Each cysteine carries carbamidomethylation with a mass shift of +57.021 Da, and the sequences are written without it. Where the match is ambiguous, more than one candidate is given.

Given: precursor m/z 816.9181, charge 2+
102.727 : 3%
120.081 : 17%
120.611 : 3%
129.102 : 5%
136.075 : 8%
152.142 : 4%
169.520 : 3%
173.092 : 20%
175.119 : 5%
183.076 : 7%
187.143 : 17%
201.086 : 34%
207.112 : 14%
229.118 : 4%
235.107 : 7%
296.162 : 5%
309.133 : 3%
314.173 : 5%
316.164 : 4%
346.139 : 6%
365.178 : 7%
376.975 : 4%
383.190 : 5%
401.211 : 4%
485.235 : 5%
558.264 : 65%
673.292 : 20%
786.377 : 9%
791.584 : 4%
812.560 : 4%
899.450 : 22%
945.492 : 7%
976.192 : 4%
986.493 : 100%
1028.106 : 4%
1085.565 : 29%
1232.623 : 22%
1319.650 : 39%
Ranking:
- EALSFVSLIDGYYR 0.99
Modifications: none | Chemical formula: C76H113N17O23 | Error: +1.3 ppm | Backbone bonds with an ion: 10 of 13 | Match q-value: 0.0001 | From protein: Tyrosine-protein kinase JAK2 (JAK2, O60674) | Location: 361-374 | Organism: Homo sapiens | Precursor neutral mass: 1631.822 Da
Interpreted peaks: 986.49 = y8, 558.26 = y4, 1319.65 = y11, 201.09 = b2, 1085.57 = y9, 1232.62 = y10, 899.45 = y7, 673.29 = y5, 173.09 = a2, 120.08 = imm. F, 207.11 = int. SF-28, 786.38 = y6, 136.08 = imm. Y, 235.11 = int. SF, 183.08 = b2-18, 296.16 = b3-18, 175.12 = y1, 383.19 = b4-18, 314.17 = b3, 485.24 = y8-17(2+), 229.12 = int. ID

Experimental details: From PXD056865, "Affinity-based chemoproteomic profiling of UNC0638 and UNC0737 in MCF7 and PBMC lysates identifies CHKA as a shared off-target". The sample was sourced from Homo sapiens. The sample: strain: peripheral blood mononuclear cells; material: whole cell lysate; extract: affinity pull-down on immobilised UNC0965 (biotinylated UNC0638). Protein cleavage by trypsin. Note that the instrument was Q Exactive. Note that fragments of known charge are reported as if singly charged.